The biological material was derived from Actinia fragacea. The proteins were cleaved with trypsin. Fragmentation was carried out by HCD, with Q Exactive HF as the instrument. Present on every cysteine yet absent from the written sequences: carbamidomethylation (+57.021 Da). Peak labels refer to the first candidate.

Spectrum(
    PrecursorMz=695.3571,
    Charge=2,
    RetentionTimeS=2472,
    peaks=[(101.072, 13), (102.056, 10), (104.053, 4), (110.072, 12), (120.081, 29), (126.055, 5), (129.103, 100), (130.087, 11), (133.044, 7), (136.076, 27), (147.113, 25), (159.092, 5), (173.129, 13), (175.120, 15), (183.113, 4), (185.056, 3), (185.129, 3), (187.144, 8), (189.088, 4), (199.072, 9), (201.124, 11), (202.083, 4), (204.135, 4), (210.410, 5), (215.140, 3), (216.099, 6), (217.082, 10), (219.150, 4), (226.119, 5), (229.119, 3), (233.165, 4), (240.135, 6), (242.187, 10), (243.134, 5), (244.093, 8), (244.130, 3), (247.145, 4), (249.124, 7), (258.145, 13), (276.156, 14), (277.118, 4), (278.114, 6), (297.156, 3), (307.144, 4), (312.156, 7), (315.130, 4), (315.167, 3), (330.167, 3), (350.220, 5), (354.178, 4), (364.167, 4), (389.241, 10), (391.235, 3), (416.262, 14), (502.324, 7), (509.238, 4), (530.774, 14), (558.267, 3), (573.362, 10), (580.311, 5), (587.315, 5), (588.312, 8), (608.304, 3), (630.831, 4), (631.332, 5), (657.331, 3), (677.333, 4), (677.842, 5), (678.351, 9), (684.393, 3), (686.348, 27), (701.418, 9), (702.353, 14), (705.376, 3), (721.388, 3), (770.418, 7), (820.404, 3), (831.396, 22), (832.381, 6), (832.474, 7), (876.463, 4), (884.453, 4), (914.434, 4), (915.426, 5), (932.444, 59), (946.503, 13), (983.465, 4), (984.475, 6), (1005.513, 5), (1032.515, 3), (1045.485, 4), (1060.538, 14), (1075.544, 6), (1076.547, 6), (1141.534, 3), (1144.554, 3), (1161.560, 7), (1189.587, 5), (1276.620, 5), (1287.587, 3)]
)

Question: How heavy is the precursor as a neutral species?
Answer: Subtract 1.00728 from the m/z and multiply the result by 2: 1388.700 Da.

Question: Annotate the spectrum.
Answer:
y_1-H2O 129.10
parent-H2O 2+ 686.35
y_1 147.11
y_2 276.16
y_2-H2O 258.15
y_8 946.50
immonium Q 101.07
a_2 173.13
b_2 201.12
y_1-NH3 130.09
immonium E 102.06
y_3 389.24
y_5 573.36
y_6 701.42
y_4 502.32
y_9 isotope 1076.55
y_9 1075.54
y_11 1276.62
y_10 1189.59
b_9-H2O 983.47
immonium M 104.05
b_2-H2O 183.11
b_3 315.17
y_6-NH3 684.39
b_3-H2O 297.16

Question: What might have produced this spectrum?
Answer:
1. LSNENMQALIEK (prob. 99%)

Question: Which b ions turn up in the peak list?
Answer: b2 and b3.

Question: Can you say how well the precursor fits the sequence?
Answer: Calculated m/z: 695.3558; error: +1.9 ppm.

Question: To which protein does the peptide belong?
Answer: Calcium and integrin-binding family member 2-like (LOC116287295, A0A6P8HBE9, Actinia tenebrosa), residues 138 to 149.

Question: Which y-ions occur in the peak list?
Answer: y1, y2, y3, y4, y5, y6, y8, y9, y10 and y11.